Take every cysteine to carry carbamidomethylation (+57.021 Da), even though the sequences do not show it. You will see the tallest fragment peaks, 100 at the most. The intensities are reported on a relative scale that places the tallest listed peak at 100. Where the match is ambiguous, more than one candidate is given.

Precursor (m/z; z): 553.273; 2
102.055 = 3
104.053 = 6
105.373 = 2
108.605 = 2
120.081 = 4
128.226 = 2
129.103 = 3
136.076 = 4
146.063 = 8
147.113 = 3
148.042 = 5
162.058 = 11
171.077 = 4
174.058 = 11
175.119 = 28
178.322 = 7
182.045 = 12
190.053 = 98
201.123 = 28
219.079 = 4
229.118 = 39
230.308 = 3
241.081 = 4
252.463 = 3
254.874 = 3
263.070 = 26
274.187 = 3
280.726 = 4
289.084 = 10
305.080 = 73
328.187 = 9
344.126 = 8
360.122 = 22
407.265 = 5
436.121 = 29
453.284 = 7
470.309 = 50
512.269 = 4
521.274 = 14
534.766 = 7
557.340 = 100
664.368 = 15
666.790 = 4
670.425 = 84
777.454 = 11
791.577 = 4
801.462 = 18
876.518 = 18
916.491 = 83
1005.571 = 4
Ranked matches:
1. (ac)-M(ox)DMLSPVVR, 99%
Calculated mass: 1104.5308 Da
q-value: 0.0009
Neutral mass: 1104.531 Da
Residues whose order the peaks leave open: P6-V7
Annotation:
- y1, 175.12
- y2, 274.19
- y4, 470.31
- y5, 557.34
- y6, 670.43
- y7, 801.46
- y8, 916.49
- b1, 190.05
- b2, 305.08
- b3, 436.12
- y4-NH3, 453.28
- b2-CH4SO, 241.08
- a1, 162.06
- parent-CH4SO²⁺, 521.27
- int(LS), 201.12
- M immonium, 104.05

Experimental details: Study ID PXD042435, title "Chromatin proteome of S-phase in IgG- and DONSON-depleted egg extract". Species: Xenopus laevis. Proteolysis: trypsin. For these measurements the instrument was Orbitrap Fusion Lumos.